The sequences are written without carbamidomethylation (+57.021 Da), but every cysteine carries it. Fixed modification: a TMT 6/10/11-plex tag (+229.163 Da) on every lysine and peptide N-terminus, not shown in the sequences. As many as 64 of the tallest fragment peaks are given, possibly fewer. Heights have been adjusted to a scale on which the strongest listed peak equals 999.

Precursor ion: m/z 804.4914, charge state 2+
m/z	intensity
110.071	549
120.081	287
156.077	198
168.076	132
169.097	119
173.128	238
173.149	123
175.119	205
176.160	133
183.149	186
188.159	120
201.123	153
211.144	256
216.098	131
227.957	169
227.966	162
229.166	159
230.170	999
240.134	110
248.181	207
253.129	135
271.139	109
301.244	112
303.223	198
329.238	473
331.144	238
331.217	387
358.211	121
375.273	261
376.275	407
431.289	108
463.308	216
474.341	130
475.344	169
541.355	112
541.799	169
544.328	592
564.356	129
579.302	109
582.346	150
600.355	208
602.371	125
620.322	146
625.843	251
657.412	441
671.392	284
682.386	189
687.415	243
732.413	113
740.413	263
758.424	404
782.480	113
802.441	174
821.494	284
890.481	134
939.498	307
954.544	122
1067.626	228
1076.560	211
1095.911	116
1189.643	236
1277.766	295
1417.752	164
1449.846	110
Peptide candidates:
1. TPLFVSGLTSK - 0.80
2. TPLSCKSK - 0.15
More than one peptide fits the precursor and some of the fragments.
Labelled peaks (top candidate): 376.275 y(1) | 463.308 y(2) | 564.356 y(3) | 821.494 y(6) | 1067.626 y(8) | 1277.766 y(10) | 331.217 b(1) | 541.355 b(3) | 582.346 y(9)-17^2 | 303.223 a(1) | 120.081 immonium F | 230.170 cleaved tag

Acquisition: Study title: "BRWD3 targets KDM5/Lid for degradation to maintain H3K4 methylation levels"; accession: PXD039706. This sample is of Drosophila melanogaster origin. Recorded for this sample: material: embryos; time: 18-24 h after egg laying; extract: anti-HA immunoprecipitation; mixed conditions: BRWD3-HA IP and Oregon-R control IP, 3 replicates each. Digestion enzyme: trypsin. Instrument: Orbitrap Fusion, HCD.